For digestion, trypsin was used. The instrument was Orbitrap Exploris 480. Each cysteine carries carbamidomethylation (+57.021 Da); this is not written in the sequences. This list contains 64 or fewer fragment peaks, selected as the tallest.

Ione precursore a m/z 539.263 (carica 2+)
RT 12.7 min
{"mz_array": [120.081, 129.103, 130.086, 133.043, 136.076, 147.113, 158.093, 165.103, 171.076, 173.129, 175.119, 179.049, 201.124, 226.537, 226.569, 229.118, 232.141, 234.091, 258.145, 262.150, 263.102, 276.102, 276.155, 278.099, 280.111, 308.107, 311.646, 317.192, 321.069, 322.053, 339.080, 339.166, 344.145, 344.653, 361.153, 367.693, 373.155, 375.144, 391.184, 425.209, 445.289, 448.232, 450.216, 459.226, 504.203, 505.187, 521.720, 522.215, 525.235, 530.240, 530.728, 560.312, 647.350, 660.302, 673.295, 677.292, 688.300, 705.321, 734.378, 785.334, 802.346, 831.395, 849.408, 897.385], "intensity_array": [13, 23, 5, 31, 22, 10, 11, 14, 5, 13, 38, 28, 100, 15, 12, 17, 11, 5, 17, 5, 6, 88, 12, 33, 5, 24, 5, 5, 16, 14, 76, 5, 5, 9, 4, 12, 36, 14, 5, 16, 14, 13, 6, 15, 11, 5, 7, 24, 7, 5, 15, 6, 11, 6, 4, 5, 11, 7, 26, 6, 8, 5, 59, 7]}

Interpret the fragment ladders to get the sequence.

The precursor has m/z 539.263 and charge 2+, which gives a neutral mass of 1076.511 Da.

y series from the C-terminal end, starting value H2O + H+ (19.018):
y1 175.119: +156.101 = R
y3 317.192: +142.073 = perhaps A + A
y4 445.289: +128.097 = K
y5 560.312: +115.023 = D
y6 647.350: +87.038 = S
y7 734.378: +87.028 = S
y8 849.408: +115.030 = D
How far from the last y ion to MH+? 228.11 = maybe D + L/I, or E + V, or M + P; order not shown

b ladder from the N-terminus, baseline proton = 1.007:
b2 229.118: +228.111 = maybe D + L/I, or E + V, or M + P; order not shown
b3 344.145: +115.027 = D

Putting the steps together: [gap 228.111]DSSDK[gap 142.073]R. This is not a full sequence.

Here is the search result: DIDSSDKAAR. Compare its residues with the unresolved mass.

228.111 Da is DI, whose residues add up to 228.111.
142.073 Da is AA, whose residues add up to 142.074.
Its calculated mass is 1076.510 Da, and the precursor gives 1076.511.

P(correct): 0.99
Assigned peaks: 158.093 (y1-NH3); 175.119 (y1); 201.124 (a2); 229.118 (b2); 317.192 (y3); 344.145 (b3); 367.693 (y7++); 425.209 (y8++); 445.289 (y4); 560.312 (y5); 647.350 (y6); 734.378 (y7); 831.395 (y8-H2O); 849.408 (y8)